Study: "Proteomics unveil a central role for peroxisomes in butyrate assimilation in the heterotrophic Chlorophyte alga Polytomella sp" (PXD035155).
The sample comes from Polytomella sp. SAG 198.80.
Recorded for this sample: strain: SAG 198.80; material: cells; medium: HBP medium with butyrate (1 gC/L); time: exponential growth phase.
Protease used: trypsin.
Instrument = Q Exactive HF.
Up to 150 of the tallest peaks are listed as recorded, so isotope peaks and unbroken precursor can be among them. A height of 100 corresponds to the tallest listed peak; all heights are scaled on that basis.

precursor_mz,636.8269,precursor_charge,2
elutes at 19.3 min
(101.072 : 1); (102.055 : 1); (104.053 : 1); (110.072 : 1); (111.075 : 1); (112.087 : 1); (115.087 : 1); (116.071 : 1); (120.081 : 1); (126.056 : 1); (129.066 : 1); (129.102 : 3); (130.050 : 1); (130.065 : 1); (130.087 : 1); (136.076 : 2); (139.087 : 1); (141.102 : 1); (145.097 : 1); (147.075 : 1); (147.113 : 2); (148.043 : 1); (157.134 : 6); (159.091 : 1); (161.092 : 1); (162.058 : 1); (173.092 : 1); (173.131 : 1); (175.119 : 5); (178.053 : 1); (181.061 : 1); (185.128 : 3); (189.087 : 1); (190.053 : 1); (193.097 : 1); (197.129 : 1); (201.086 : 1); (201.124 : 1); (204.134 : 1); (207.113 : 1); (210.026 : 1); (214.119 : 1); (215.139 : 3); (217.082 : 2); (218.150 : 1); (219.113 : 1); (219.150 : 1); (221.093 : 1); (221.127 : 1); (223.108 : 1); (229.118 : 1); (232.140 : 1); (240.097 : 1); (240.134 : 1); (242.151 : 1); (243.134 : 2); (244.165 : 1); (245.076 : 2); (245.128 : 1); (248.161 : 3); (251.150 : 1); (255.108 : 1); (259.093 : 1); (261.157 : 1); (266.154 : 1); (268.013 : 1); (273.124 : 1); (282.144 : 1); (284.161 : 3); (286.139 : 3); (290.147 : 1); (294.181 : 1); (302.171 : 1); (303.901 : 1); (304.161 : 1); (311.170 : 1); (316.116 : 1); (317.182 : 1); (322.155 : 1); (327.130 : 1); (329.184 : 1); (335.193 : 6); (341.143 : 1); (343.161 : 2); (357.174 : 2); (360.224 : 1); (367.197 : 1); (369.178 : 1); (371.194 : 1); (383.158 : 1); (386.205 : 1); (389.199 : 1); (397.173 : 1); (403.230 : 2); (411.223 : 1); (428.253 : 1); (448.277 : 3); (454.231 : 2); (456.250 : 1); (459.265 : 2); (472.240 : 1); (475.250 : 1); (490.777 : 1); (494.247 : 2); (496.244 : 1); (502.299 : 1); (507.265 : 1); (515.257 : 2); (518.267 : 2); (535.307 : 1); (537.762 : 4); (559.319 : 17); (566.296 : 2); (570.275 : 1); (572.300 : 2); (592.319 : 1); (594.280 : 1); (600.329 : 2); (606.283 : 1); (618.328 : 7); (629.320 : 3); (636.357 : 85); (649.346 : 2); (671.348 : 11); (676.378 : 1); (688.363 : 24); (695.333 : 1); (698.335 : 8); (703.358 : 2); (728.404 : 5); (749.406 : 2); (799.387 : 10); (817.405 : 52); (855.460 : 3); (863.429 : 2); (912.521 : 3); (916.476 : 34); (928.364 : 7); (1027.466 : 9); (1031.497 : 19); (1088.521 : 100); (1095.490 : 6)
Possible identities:
#1 ALGDVEEGVVER - confident
Modifications: none
Elemental formula: C53H89N15O21
Calculated mass: 1271.6357 Da
Mass error: +2.7 ppm
Backbone bonds with an ion: 10 of 11
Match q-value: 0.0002
Peak identities: imm E (102.055), imm R-NH3 (112.087), a2 (157.134), y1 (175.119), b2 (185.128), internal VE-CO (201.124), internal VE (229.118), b3 (242.151), internal EE (259.093), internal LGD (286.139), y2 (304.161), internal EEG (316.116), a4 (329.184), b4 (357.174), y3-NH3 (386.205), y3 (403.230), a5 (428.253), b5 (456.250), y4 (502.299), y5 (559.319), y6 (688.363), y7-H2O (799.387), y7 (817.405), y8 (916.476), y9 (1031.497), y10 (1088.521)